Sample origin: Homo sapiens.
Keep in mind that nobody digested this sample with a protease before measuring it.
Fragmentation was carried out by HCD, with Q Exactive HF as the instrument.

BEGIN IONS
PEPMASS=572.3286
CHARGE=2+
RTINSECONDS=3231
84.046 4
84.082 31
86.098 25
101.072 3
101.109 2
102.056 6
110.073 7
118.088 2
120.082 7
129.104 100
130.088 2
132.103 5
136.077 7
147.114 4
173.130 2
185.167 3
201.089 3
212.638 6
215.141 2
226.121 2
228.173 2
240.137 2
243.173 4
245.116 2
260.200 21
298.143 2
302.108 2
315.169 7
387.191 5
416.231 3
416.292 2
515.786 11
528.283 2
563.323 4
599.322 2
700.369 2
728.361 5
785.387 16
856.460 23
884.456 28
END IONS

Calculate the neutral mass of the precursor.
1142.643 Da, i.e. (m/z − 1.00728) × 2.

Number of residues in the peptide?
Length: 10 residues.

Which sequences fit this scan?
RELEAEGVKL, 0.98

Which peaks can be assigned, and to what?
imm(E-H2O) 84.046; imm(K-NH3) 84.082; imm(L/I) 86.098; imm(K) 101.109; imm(E) 102.056; y1 132.103; y2-NH3 243.173; y2 260.200; y4 416.292; b4 528.283; prec-H2O++ 563.323; b5 599.322; a6 700.369; b6 728.361; b7 785.387; a8 856.460; b8 884.456

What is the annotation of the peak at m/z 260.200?
The peak at m/z 260.200 comes from y2, that is, the last 2 residues (KL), charge 1+.

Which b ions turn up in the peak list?
b4, b5, b6, b7 and b8.

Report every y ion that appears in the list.
y1, y2 and y4.